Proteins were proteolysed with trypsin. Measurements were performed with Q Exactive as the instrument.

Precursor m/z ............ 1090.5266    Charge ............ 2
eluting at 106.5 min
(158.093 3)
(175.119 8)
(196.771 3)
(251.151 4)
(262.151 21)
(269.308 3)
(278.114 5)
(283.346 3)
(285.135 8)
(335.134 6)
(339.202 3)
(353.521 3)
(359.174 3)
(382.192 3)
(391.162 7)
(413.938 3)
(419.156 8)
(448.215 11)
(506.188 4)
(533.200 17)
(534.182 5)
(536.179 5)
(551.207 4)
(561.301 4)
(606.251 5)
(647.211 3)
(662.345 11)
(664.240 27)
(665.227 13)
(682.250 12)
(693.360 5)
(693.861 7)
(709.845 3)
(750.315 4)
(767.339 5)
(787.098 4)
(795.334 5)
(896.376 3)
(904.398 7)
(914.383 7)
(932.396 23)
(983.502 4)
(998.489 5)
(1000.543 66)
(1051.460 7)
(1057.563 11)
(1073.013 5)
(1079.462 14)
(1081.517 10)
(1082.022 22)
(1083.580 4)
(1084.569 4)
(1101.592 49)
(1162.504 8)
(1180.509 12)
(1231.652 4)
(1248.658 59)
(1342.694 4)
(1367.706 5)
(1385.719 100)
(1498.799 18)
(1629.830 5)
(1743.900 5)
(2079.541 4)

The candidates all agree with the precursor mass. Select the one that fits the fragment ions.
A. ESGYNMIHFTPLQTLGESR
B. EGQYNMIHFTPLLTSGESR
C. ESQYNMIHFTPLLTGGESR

Answer: A
Matched b and y ions: 19 for A, 3 for B and 3 for C.

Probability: 99%
Fragment annotation: y1-NH3 (158.09), y1 (175.12), internal IH (251.15), y2 (262.15), internal YN (278.11), internal HF (285.14), internal GYN (335.13), internal PLQ (339.20), internal NMI (359.17), internal MIH (382.19), b4-H2O (419.16), y4 (448.22), b5-H2O (533.20), b5-NH3 (534.18), b5 (551.21), y5 (561.30), y6 (662.35), b6-H2O (664.24), b6-NH3 (665.23), b6 (682.25), y12^2 (693.36), y12^2+i (693.86), a7 (767.34), b7 (795.33), a8 (904.40), b8-H2O (914.38), b8 (932.40), y9 (1000.54), a9 (1051.46), b9 (1079.46), prec-H2O^2 (1081.52), prec-NH3^2 (1082.02), y10-H2O (1083.58), y10-NH3 (1084.57), y10 (1101.59), b10-H2O (1162.50), b10 (1180.51), y11 (1248.66), y12-H2O (1367.71), y12 (1385.72), y13 (1498.80), y14 (1629.83), y15 (1743.90)